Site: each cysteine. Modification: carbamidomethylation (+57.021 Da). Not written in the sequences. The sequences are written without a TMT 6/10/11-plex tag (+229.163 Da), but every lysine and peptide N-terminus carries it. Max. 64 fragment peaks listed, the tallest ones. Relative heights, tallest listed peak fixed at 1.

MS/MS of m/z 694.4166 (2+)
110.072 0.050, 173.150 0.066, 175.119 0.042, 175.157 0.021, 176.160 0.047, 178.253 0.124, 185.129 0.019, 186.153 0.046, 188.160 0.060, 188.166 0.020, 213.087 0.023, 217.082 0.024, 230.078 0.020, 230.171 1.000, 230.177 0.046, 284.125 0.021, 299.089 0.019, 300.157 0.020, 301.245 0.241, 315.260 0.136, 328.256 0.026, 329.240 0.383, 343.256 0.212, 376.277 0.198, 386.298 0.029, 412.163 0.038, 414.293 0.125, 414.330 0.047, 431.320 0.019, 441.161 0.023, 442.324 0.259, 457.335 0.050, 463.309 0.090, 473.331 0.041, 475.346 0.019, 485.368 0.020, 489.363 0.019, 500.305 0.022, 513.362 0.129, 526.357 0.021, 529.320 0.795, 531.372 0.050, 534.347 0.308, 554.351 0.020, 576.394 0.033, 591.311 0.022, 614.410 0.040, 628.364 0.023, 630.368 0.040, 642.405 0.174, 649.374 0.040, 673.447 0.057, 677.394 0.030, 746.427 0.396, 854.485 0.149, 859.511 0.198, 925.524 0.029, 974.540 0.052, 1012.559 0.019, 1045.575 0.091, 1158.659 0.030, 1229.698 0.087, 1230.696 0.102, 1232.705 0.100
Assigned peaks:
213.087	int. PD
230.171	tag ion
284.125	int. PDA
300.157	int. AN[Deamidated]L
315.260	a1
343.256	b1
376.277	y1
386.298	a2
414.293	b2
463.309	y2
529.320	b3
534.347	y3
614.410	a4
642.405	b4
649.374	y4
746.427	y5
854.485	b6
859.511	y6
925.524	b7
974.540	y7
1012.559	b8
1045.575	y8
Likeliest peptide: LAN[Deamidated]LPDASK - 0.99
Elemental formula: C56[13C]8H108N12[15N]2O19; Precursor mass error: +4.5 ppm; Bond coverage: 8 of 8; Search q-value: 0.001; From protein: Uncharacterized protein (Dhaf_2993, B8FYU3); Location: 47-55; Taxon: Desulfitobacterium hafniense; Residues whose order the peaks leave open: none

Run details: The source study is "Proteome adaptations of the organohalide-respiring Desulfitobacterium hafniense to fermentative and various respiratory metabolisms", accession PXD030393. The sample was sourced from Desulfitobacterium hafniense DCB-2. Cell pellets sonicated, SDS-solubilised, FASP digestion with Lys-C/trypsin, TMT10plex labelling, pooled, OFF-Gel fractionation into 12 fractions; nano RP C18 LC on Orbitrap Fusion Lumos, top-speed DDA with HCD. Sample conditions: strain: DCB-2; material: cells; extract: OFF-Gel peptide fraction; fraction: 01. The peptides come from proteins digested with trypsin. Fragment spectra were generated by HCD and measured on Orbitrap Fusion Lumos.